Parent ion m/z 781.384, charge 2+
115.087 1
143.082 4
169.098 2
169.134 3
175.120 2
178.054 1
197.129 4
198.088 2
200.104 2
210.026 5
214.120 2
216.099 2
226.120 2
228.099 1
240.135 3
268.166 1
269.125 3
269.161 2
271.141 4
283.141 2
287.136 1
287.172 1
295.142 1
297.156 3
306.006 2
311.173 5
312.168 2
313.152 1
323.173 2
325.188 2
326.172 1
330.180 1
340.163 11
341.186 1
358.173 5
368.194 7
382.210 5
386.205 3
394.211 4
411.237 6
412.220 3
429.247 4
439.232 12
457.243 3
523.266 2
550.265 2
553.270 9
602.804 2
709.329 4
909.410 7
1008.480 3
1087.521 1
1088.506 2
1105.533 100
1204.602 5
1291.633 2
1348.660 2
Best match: AAAGSVPVEAGENAYR
Probability: 99%
Modifications: none
Chemical formula: C66H104N20O24
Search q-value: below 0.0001
Order taken from the database: E9-A10, G11-E12, N13-Y15
Fragment assignments:
115.087 1 a2
143.082 4 b2
169.098 2 unknown
169.134 3 int. VP-CO
175.120 2 y1
178.054 1 unknown
197.129 4 int. VP
198.088 2 int. AGS-H2O
200.104 2 int. AAG
210.026 5 unknown
214.120 2 b3
216.099 2 int. AGS
226.120 2 unknown
228.099 1 unknown
240.135 3 unknown
268.166 1 unknown
269.125 3 unknown
269.161 2 unknown
271.141 4 b4
283.141 2 unknown
287.136 1 int. AAGS
287.172 1 unknown
295.142 1 unknown
297.156 3 unknown
306.006 2 unknown
311.173 5 unknown
312.168 2 unknown
313.152 1 unknown
323.173 2 unknown
325.188 2 unknown
326.172 1 int. PVE
330.180 1 a5
340.163 11 b5-H2O
341.186 1 int. GSVP
358.173 5 b5
368.194 7 unknown
382.210 5 unknown
386.205 3 unknown
394.211 4 unknown
411.237 6 unknown
412.220 3 unknown
429.247 4 a6
439.232 12 b6-H2O
457.243 3 b6
523.266 2 y4
550.265 2 unknown
553.270 9 y10++
602.804 2 y11++
709.329 4 y6
909.410 7 y8
1008.480 3 y9
1087.521 1 y10-H2O
1088.506 2 y10-NH3
1105.533 100 y10
1204.602 5 y11
1291.633 2 y12
1348.660 2 y13

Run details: The proteins underwent trypsin digestion. For these measurements the instrument was Q Exactive.